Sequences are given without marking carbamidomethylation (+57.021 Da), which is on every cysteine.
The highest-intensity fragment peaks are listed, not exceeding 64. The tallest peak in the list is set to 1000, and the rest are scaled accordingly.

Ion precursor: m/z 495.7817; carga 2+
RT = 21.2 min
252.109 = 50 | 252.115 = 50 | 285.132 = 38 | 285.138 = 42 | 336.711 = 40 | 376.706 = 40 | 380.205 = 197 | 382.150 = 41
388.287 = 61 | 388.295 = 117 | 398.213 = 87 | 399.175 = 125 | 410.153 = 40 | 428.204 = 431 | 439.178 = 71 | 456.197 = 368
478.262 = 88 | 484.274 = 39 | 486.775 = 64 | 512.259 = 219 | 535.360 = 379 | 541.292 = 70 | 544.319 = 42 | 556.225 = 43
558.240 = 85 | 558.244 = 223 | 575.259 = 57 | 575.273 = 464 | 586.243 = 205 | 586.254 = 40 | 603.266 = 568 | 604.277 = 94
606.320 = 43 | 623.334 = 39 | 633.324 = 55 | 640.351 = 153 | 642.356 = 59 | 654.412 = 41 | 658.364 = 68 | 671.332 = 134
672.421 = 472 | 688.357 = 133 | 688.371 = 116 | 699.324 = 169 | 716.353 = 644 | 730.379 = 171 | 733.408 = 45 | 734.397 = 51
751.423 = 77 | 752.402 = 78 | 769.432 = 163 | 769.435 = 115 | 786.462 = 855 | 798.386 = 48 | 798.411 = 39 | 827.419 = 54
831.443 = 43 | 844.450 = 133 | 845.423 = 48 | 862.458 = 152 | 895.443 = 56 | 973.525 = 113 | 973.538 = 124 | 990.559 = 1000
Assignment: GFNHFLKK
Assignment confidence: 99%
Other contenders: none in contention
Calculated monoisotopic mass: 989.5447 Da; Precursor mass error: +4.2 ppm; Backbone bonds with an ion: 6 of 7; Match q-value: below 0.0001; Residues whose order the peaks leave open: G1-F2
Peaks accounted for: NH internal = 252.11 | y5 2+ = 336.71 | y3 = 388.30 | FNH internal = 399.18 | a4 = 428.20 | b4-NH3 = 439.18 | b4 = 456.20 | parent-H2O 2+ = 486.78 | NHFL internal = 512.26 | y4 = 535.36 | a5 = 575.27 | b5-NH3 = 586.24 | b5 = 603.27 | y5 = 672.42 | a6 = 688.36 | b6-NH3 = 699.32 | b6 = 716.35 | y6-NH3 = 769.44 | y6 = 786.46 | b7-NH3 = 827.42 | b7 = 844.45 | parent = 990.56

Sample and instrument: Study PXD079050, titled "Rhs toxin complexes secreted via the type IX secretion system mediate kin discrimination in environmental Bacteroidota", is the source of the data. Sample: Chryseobacterium nematophagum. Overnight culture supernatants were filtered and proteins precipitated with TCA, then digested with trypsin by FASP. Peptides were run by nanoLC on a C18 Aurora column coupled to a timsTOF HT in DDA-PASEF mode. The sample: material: culture supernatant (secreted proteins); genotype: wild type; time: overnight culture; extract: TCA precipitation. Proteins were digested with trypsin. The data come from timsTOF HT.